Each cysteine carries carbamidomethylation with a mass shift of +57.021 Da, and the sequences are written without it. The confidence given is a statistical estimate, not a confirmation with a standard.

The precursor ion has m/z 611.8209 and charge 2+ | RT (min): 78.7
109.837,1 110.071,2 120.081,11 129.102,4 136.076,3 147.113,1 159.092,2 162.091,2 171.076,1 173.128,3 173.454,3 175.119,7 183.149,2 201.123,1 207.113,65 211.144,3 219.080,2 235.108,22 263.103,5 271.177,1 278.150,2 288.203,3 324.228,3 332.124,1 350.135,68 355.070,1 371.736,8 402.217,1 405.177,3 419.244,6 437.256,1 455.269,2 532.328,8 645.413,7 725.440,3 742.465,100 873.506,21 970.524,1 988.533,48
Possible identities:
1. SFDMPLLMLR (high)
Modified residues: none
Molecular formula: C55H91N13O14S2
Calculated monoisotopic mass: 1221.6250 Da
Error: +1.8 ppm
Explained intensity: 93%
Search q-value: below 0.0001
Order not fixed by the main ion series: S1-F2
Fragment ions:
  120.081 immonium F
  175.119 y1
  183.149 int. PL-CO
  207.113 a2
  211.144 int. PL
  235.108 b2
  263.103 int. FD
  271.177 y2-NH3
  288.203 y2
  324.228 int. PLL
  332.124 b3-H2O
  350.135 b3
  371.736 y6²⁺
  402.217 y3-NH3
  419.244 y3
  437.256 y7²⁺
  455.269 int. MPLL
  532.328 y4
  645.413 y5
  725.440 y6-NH3
  742.465 y6
  873.506 y7
  970.524 y8-H2O
  988.533 y8

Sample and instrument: Species in the dataset: Sulfurospirillum multivorans and Sulfurospirillum cavolei NBRC 109482. Experimental condition: material: cells; extract: crude extract, short SDS gel cleanup. Proteins were proteolysed with trypsin. The mass spectrometer used was Orbitrap Fusion, with HCD as the fragmentation method.